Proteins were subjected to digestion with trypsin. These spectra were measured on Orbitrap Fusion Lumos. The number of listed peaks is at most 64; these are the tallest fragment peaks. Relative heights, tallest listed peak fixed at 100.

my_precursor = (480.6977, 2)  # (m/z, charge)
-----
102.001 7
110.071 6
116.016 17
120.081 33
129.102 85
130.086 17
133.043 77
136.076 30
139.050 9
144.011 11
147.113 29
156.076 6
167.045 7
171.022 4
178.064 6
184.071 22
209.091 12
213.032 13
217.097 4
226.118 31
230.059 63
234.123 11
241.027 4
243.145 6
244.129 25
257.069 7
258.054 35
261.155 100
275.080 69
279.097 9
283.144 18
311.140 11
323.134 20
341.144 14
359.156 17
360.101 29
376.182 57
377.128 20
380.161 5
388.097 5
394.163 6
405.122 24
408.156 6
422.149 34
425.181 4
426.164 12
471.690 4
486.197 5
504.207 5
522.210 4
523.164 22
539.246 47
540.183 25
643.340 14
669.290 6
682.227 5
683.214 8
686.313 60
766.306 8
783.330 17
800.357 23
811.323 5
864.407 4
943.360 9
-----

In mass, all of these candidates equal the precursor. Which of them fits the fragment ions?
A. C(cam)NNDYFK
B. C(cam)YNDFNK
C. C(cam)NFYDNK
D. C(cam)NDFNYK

Candidate C, C(cam)NFYDNK.

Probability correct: 0.99
Peaks accounted for: 261.155 = y2 | 129.102 = y1-H2O | 133.043 = a1 | 275.080 = b2 | 686.313 = y5 | 376.182 = y3 | 539.246 = y4 | 258.054 = b2-NH3 | 422.149 = b3 | 120.081 = immonium F | 136.076 = immonium Y | 147.113 = y1 | 244.129 = y2-NH3 | 405.122 = b3-NH3 | 800.357 = y6 | 283.144 = int(FY-CO) | 130.086 = y1-NH3 | 783.330 = y6-NH3 | 359.156 = y3-NH3 | 426.164 = int(FYD) | 311.140 = int(FY) | 279.097 = int(YD) | 683.214 = b5-NH3 | 257.069 = b2-H2O | 243.145 = y2-H2O | 669.290 = y5-NH3 | 682.227 = b5-H2O | 425.181 = int(NFY) | 471.690 = parent-H2O 2+